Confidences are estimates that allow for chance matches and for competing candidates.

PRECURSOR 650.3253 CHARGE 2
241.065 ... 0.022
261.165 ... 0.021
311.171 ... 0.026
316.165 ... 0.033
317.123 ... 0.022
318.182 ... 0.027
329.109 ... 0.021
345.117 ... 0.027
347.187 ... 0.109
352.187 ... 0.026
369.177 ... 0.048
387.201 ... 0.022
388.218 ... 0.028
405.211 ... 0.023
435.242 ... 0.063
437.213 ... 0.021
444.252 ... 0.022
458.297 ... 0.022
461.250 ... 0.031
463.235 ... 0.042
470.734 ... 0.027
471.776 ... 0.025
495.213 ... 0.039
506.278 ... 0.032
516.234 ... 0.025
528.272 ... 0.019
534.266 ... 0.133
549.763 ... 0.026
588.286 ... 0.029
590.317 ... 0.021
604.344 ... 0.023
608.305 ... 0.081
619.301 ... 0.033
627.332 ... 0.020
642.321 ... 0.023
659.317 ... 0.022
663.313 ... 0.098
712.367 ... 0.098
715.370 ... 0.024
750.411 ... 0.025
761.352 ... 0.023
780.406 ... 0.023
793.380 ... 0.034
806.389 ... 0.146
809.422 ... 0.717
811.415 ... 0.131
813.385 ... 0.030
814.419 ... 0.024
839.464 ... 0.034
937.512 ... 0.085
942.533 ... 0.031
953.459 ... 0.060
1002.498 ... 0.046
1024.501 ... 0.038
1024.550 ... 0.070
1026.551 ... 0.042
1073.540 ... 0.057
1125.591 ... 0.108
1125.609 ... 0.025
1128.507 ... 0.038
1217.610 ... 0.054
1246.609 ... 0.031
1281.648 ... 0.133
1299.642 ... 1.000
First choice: CATSKPAFFAEK - almost certain
Mods: none
Formula: C59H90N14O17S
Calculated mass: 1298.6329 Da
Error: +2.4 ppm
Source protein: Annexin A1 (ANXA1, P04083)
Protein positions: 270-281
Species: Homo sapiens
Precursor neutral mass: 1298.636 Da
Stretches of unproven order: C1-A2, E11-K12
Fragment annotation: 316.17 internal PAF; 345.12 b4-H2O; 347.19 y3; 388.22 internal ATSK; 405.21 y7 2+; 463.24 internal PAFF; 588.29 b6; 590.32 y11-NH3 2+; 659.32 b7; 663.31 internal PAFFAE; 712.37 y6; 806.39 b8; 809.42 y7; 937.51 y8; 953.46 b9; 1024.50 b10; 1024.55 y9; 1125.59 y10; 1299.64 precursor

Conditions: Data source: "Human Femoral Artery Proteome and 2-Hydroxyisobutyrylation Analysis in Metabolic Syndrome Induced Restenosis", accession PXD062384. Sample species: Homo sapiens. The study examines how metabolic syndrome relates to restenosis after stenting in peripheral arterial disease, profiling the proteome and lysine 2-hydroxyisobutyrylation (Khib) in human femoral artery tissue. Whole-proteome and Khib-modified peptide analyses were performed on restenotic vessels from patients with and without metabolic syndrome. The protease used was trypsin. Tandem mass spectra were obtained on timsTOF Pro. Fragment peaks have been charge-reduced to 1+ wherever their charge could be determined.